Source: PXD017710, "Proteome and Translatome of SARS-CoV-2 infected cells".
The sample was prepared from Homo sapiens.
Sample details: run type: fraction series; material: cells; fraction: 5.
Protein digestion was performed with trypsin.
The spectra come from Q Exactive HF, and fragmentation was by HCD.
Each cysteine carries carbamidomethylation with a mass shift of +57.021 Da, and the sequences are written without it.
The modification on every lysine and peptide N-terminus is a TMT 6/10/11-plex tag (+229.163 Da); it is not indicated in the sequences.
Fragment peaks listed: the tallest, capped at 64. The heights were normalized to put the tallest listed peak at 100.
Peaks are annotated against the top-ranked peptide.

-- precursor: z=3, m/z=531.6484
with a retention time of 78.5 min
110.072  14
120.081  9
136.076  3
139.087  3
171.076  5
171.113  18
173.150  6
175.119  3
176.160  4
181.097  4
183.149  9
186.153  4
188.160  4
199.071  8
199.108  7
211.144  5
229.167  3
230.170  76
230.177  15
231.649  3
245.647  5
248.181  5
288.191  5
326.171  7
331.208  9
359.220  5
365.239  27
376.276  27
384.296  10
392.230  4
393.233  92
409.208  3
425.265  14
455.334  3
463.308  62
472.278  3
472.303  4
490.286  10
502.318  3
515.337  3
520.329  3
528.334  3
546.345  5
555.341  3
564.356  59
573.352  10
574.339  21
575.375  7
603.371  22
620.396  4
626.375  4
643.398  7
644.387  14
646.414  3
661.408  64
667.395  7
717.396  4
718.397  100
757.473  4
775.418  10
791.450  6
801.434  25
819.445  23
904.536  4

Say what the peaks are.
136.076 Y immonium; 171.113 internal-PT-CO; 181.097 internal-PT-H2O; 183.149 internal-PI-CO; 199.108 internal-PT; 211.144 internal-PI; 230.170 whole tag; 326.171 internal-PID; 331.208 y4 2+; 365.239 a1; 376.276 y1; 393.233 b1; 463.308 y2; 472.278 b2-H2O; 490.286 b2; 546.345 y3-H2O; 564.356 y3; 575.375 a3; 603.371 b3; 643.398 y4-H2O; 644.387 y4-NH3; 661.408 y4; 718.397 b4; 757.473 y5-NH3; 791.450 a5; 801.434 b5-H2O; 819.445 b5

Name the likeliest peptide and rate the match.
YPIDTLPTSK (secure)